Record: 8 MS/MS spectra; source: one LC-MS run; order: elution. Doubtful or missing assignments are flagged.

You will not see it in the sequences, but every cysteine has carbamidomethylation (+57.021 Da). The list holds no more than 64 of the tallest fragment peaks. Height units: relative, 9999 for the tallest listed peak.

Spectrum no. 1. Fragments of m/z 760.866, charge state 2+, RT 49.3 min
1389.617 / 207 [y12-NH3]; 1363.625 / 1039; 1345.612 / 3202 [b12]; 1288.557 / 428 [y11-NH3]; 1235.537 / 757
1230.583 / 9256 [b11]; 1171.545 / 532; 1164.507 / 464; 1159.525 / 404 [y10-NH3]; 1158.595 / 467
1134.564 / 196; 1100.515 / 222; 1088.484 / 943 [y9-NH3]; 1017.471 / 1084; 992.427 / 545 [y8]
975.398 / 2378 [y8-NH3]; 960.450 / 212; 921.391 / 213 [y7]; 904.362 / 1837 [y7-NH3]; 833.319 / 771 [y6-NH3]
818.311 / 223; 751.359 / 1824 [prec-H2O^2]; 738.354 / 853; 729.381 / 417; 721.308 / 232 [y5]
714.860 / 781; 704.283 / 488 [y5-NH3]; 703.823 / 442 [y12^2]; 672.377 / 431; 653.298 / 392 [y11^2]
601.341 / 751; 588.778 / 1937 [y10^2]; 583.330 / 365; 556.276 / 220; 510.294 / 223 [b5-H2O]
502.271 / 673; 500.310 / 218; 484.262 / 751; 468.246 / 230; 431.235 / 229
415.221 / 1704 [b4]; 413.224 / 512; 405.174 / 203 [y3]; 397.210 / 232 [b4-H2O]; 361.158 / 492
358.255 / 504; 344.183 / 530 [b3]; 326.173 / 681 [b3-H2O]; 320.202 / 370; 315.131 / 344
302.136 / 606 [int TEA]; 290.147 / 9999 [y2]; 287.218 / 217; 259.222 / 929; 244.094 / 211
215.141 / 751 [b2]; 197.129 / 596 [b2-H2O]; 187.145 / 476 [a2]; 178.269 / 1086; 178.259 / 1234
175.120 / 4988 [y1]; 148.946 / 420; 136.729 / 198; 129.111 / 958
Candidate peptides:
- LTEALAAECRDDR picked at isotope +1: 0.99
Calculated mass: 1518.7097 Da
Species: Rhizobium etli

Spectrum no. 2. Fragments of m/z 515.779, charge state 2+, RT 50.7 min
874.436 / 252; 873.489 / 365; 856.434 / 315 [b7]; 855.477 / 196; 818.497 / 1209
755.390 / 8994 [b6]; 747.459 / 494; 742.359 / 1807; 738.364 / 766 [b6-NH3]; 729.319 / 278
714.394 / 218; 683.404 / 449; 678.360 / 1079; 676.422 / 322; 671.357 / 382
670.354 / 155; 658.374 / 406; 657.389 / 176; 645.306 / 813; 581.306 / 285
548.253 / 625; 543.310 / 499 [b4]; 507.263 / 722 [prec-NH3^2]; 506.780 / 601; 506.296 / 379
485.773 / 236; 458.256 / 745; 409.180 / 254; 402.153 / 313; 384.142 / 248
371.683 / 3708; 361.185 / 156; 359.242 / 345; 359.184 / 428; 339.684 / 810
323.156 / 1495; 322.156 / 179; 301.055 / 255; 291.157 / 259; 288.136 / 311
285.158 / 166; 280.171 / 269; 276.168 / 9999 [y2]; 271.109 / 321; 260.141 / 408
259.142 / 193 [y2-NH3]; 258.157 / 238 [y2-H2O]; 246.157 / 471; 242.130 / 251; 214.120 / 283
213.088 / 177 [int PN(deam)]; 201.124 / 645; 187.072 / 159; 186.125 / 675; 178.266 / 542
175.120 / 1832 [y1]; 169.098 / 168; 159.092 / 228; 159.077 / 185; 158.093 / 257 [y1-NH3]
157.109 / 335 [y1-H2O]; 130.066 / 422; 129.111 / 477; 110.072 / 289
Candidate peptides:
- RLCLPN(deam)TR: 0.50
- RICLPN(deam)TR: 0.50
I/L variants: identical fragment masses.

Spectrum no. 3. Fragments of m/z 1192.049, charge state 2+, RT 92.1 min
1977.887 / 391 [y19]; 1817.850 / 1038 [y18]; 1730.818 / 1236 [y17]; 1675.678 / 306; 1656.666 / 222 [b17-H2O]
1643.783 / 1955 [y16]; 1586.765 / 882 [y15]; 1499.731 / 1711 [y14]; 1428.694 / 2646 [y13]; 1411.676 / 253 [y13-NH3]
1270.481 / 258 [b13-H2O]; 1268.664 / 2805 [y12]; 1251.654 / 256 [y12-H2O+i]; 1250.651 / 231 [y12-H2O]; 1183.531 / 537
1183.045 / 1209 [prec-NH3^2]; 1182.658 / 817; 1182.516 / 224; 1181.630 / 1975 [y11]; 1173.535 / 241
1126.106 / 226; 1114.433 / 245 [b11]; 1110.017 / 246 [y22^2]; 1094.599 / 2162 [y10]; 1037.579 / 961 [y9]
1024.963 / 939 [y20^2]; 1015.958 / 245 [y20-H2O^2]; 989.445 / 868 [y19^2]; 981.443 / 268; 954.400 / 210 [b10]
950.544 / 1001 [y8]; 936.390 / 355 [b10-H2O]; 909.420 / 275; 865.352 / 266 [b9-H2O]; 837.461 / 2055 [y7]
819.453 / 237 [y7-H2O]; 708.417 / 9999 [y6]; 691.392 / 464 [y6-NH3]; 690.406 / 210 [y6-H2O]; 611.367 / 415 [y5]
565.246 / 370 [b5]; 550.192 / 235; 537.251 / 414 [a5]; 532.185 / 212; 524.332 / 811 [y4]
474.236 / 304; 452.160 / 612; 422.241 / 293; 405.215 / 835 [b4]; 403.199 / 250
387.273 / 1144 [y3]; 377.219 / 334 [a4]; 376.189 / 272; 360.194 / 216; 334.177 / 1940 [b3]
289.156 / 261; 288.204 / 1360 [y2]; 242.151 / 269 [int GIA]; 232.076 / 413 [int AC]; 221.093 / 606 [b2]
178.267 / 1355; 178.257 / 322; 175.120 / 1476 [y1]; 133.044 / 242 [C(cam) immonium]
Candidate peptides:
- YGIACSSGSACSSGSLEPSHVLR picked at isotope +1: 0.99
Calculated mass: 2381.0740 Da
Species: Rhizobium etli

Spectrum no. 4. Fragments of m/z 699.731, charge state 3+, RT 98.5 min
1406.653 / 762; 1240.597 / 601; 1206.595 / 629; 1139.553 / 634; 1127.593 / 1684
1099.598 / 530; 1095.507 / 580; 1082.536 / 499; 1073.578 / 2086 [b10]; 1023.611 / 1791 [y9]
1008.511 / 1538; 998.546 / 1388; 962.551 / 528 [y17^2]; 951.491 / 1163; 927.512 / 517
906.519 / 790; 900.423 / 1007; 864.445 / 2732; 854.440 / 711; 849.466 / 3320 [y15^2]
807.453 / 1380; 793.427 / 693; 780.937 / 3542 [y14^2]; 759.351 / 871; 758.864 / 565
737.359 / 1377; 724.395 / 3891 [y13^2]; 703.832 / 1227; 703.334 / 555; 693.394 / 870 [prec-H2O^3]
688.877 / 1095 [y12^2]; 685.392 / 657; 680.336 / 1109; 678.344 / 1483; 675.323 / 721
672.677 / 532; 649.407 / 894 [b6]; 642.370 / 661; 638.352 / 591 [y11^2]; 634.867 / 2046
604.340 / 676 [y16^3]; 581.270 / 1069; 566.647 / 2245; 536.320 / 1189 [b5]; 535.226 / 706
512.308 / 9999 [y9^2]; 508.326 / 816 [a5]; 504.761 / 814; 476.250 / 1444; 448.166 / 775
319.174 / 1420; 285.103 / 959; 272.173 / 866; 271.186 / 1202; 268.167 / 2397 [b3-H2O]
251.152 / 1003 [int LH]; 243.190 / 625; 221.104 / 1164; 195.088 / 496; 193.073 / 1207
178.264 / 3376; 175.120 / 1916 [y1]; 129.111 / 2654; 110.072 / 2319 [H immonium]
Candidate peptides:
- ATLLHLATHDPLTGLPNRR picked at isotope +1: 0.99
Calculated mass: 2095.1651 Da
Species: Rhizobium etli

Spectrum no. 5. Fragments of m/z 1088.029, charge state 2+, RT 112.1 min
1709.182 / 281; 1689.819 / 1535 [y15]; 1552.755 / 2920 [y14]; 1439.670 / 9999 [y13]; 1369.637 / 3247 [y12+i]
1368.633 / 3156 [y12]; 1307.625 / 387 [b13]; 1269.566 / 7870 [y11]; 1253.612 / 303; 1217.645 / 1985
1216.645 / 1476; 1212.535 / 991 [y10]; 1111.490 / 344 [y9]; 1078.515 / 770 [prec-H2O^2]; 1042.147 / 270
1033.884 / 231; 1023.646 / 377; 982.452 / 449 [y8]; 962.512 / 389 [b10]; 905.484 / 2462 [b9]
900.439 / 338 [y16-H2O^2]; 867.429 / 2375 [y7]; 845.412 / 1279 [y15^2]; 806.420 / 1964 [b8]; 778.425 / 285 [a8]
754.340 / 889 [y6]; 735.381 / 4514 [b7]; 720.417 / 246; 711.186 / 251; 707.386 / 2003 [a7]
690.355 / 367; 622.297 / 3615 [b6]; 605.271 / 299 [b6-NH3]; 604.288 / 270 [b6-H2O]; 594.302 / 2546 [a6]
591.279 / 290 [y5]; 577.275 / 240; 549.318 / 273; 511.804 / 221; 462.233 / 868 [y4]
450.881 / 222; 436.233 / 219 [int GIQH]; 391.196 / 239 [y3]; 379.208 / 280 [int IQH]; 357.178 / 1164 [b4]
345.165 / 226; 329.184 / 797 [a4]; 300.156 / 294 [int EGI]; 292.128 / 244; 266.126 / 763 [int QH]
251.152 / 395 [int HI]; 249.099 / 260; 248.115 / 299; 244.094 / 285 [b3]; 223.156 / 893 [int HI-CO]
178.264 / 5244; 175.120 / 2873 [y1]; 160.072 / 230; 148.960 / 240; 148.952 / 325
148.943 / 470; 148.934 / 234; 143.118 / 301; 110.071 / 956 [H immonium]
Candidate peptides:
- GEGIQHIAVGTEDIYEATDR picked at isotope +1: 0.99
Calculated mass: 2173.0287 Da
Species: Rhizobium etli

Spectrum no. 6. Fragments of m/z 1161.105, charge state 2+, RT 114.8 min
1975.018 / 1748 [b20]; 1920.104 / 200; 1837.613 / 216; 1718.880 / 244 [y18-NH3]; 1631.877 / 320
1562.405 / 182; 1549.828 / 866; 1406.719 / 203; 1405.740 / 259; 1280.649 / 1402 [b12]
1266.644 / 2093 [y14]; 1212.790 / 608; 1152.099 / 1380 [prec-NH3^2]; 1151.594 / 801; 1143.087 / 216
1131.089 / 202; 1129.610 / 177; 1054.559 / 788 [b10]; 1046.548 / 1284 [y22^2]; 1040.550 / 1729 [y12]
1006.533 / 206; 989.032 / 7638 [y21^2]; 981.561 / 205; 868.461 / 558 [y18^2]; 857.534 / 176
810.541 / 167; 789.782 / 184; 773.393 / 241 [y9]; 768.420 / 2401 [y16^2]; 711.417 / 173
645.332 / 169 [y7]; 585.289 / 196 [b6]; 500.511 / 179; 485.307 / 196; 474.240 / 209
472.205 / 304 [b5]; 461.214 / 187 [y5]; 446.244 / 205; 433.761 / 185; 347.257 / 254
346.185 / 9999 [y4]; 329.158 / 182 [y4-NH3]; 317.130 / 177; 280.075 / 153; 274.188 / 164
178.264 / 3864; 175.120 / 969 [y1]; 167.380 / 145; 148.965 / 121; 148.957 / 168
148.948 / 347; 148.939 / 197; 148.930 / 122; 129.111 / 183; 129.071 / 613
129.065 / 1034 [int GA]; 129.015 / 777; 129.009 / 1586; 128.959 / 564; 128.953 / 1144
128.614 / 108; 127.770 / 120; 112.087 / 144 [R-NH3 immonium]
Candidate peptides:
- VEDGAIAEIRPEPVAGAAIDGGGR picked at isotope +1: 0.99
Calculated mass: 2319.1819 Da
Species: Rhizobium etli

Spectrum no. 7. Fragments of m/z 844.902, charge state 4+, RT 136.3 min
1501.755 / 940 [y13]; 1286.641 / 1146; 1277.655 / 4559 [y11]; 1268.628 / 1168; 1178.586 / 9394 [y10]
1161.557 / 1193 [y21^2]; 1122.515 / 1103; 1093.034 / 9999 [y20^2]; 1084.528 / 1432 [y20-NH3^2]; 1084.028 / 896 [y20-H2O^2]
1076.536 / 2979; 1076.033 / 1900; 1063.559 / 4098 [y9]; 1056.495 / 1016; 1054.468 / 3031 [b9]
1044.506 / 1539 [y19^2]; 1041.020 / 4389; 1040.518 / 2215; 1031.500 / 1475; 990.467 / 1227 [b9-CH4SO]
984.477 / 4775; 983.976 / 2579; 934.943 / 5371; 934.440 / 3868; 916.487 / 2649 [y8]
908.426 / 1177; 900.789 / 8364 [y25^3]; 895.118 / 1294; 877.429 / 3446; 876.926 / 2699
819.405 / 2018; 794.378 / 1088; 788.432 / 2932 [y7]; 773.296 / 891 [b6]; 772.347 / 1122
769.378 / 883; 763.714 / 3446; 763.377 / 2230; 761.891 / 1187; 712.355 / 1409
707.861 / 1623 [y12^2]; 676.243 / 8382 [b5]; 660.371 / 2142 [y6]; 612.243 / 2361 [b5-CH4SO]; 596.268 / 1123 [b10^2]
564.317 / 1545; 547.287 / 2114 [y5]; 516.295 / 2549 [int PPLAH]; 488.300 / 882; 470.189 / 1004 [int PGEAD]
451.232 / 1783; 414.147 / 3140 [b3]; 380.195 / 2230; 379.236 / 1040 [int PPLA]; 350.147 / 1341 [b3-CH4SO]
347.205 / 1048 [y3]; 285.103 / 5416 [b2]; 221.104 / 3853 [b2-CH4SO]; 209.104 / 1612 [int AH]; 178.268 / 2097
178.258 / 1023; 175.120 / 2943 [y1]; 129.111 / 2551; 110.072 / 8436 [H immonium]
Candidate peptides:
- M(ox)HEFDPPLAHPGEADLTSHVDFQQLAETAR picked at isotope +1: 0.99
Calculated mass: 3374.5626 Da
Species: Rhizobium etli

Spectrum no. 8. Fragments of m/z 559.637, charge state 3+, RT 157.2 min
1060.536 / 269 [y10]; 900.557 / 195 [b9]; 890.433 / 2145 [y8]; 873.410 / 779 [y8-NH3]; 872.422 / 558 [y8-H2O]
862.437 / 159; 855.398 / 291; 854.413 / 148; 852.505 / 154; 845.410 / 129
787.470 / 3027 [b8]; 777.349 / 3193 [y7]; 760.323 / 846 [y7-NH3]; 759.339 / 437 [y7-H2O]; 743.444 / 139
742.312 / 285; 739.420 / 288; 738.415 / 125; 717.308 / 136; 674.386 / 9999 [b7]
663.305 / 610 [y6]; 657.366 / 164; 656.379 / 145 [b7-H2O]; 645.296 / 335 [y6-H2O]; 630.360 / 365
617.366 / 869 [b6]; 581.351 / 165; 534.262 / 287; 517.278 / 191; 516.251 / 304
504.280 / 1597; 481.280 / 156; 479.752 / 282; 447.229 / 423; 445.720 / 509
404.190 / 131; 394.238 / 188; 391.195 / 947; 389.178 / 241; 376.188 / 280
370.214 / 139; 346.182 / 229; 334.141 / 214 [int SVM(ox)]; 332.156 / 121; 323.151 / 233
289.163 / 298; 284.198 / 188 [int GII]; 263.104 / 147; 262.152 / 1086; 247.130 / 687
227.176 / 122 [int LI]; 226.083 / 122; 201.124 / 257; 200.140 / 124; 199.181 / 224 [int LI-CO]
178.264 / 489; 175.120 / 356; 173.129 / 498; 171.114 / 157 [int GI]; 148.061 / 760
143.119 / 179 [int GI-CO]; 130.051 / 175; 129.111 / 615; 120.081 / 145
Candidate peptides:
- YALIVGGIINVSVM(ox)PD: 0.15
- YALIVGIGINVSVM(ox)PD: 0.15
The order of two neighbouring residues is in doubt.

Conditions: The sample was obtained from Rhizobium etli CFN 42. Digestion was done with trypsin. Which instrument and fragmentation? LTQ and HCD.